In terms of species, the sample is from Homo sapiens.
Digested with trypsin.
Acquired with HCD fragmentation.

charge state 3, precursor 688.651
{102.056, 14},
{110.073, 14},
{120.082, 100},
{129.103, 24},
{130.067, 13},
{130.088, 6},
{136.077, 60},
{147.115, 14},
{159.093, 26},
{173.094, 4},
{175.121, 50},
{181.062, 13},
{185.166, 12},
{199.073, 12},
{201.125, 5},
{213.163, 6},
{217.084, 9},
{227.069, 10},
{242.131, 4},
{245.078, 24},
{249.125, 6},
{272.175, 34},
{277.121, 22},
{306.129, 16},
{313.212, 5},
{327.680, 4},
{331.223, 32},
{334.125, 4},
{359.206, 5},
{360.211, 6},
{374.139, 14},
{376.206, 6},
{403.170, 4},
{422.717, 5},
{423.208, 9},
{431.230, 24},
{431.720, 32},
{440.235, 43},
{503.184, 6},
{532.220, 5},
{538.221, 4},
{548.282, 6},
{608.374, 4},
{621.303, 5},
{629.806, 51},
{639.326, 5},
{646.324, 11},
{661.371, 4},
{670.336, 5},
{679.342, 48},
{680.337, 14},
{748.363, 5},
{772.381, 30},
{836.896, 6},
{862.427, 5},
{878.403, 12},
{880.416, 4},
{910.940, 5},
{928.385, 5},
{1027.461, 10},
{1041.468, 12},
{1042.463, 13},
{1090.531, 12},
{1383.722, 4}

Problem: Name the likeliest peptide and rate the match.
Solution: EDFEWVYTDQPHADRR
How sure: very strong, 99%
Could also be: none

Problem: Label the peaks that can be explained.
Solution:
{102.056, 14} [a1],
{110.073, 14} [imm. H],
{120.082, 100} [imm. F],
{129.103, 24} [?],
{130.067, 13} [?],
{130.088, 6} [?],
{136.077, 60} [imm. Y],
{147.115, 14} [?],
{159.093, 26} [imm. W],
{173.094, 4} [?],
{175.121, 50} [y1],
{181.062, 13} [?],
{185.166, 12} [?],
{199.073, 12} [?],
{201.125, 5} [?],
{213.163, 6} [?],
{217.084, 9} [a2],
{227.069, 10} [b2-H2O],
{242.131, 4} [?],
{245.078, 24} [b2],
{249.125, 6} [FE-CO internal],
{272.175, 34} [?],
{277.121, 22} [FE internal],
{306.129, 16} [?],
{313.212, 5} [y2-H2O],
{327.680, 4} [y5(2+)],
{331.223, 32} [y2],
{334.125, 4} [?],
{359.206, 5} [?],
{360.211, 6} [?],
{374.139, 14} [b3-H2O],
{376.206, 6} [y6(2+)],
{403.170, 4} [?],
{422.717, 5} [?],
{423.208, 9} [?],
{431.230, 24} [y7-H2O(2+)],
{431.720, 32} [y7-NH3(2+)],
{440.235, 43} [y7(2+)],
{503.184, 6} [b4-H2O],
{532.220, 5} [?],
{538.221, 4} [?],
{548.282, 6} [?],
{608.374, 4} [?],
{621.303, 5} [?],
{629.806, 51} [y10(2+)],
{639.326, 5} [?],
{646.324, 11} [?],
{661.371, 4} [?],
{670.336, 5} [y11-H2O(2+)],
{679.342, 48} [y11(2+)],
{680.337, 14} [?],
{748.363, 5} [?],
{772.381, 30} [y12(2+)],
{836.896, 6} [y13(2+)],
{862.427, 5} [y7-NH3],
{878.403, 12} [?],
{880.416, 4} [?],
{910.940, 5} [?],
{928.385, 5} [?],
{1027.461, 10} [?],
{1041.468, 12} [?],
{1042.463, 13} [?],
{1090.531, 12} [?],
{1383.722, 4} [?]

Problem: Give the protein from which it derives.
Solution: Sphingolipid delta(4)-desaturase DES1 (DEGS1, O15121), residues 8 to 23.

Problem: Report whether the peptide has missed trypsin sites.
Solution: The number of missed sites is 1: after R15.

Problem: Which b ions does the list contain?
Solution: b2.

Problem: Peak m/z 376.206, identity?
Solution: The ion y6(2+) gives the peak at m/z 376.206; it corresponds to the last 6 residues (PHADRR), charge 2+.